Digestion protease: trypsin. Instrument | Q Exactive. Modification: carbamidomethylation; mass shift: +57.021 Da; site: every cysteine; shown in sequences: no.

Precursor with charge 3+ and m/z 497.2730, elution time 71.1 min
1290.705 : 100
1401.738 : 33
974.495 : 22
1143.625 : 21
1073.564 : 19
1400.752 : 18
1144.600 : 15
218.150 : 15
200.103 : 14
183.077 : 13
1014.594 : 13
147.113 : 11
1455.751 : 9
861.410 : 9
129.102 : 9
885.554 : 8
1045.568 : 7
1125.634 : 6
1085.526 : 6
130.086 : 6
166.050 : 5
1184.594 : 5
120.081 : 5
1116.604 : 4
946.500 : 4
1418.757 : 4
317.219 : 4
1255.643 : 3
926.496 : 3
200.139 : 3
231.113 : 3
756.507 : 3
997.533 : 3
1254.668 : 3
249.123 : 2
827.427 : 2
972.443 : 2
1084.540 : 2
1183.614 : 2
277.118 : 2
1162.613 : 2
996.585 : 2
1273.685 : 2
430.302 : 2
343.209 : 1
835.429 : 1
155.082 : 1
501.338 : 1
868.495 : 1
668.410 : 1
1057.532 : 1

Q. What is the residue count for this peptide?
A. Length: 13 residues.

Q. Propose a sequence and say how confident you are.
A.
1) AQFEEERVALVAK (99%)

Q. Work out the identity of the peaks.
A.
m/z 120.081: imm. F
m/z 129.102: y1-18
m/z 130.086: y1-17
m/z 147.113: y1
m/z 183.077: b2-17
m/z 200.103: b2
m/z 200.139: y2-18
m/z 218.150: y2
m/z 249.123: int FE-28
m/z 277.118: int FE
m/z 317.219: y3
m/z 430.302: y4
m/z 501.338: y5
m/z 756.507: y7
m/z 885.554: y8
m/z 972.443: b8-17
m/z 996.585: y9-18
m/z 1014.594: y9
m/z 1125.634: y10-18
m/z 1255.643: b11-17
m/z 1273.685: y11-17
m/z 1290.705: y11
m/z 1400.752: y12-18
m/z 1401.738: y12-17
m/z 1418.757: y12

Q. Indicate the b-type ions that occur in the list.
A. b2.

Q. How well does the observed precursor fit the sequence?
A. Theory gives m/z 497.2718; the error is then +2.4 ppm.

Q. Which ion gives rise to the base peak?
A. The peak at m/z 1290.705 comes from y11, that is, the last 11 residues (FEEERVALVAK), charge 1+.

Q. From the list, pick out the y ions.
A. y1, y2, y3, y4, y5, y7, y8, y9, y11 and y12.